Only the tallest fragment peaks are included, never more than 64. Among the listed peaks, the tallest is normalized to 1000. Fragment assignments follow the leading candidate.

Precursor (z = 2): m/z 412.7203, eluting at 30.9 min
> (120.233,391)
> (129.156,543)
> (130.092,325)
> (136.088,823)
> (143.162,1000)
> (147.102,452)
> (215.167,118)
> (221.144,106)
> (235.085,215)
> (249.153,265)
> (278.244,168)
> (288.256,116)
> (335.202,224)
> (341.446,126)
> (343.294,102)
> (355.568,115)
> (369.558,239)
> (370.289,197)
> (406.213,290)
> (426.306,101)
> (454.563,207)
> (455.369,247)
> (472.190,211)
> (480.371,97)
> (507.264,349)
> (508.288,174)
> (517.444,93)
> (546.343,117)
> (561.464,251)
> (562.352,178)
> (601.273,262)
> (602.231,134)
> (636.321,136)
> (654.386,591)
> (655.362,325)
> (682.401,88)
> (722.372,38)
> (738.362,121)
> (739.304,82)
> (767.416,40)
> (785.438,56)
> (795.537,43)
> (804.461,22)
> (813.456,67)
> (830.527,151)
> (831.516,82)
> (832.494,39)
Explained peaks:
y4: 406.213
y5: 507.264
y7: 767.416
y6-H2O: 636.321
Plausible peptides:
- GLFTAGMK [highly likely, 90%]
Modified residues: none
Precursor mass error: -0.2 ppm
Intensity explained: 8%
Bond coverage: 3 of 7
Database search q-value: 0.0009
Order taken from the database: L2-F3, A5-K8

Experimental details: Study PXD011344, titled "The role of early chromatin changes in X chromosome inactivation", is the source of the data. Species sampled: Mus musculus. Experimental condition: strain: TX1072 female embryonic stem cell line or derived clone; material: embryonic stem cell nuclear extract; extract: anti-FLAG immunoprecipitation, on-bead digest. The protein sample was treated with trypsin for digestion. Instrument: Orbitrap Fusion (fragmentation by HCD).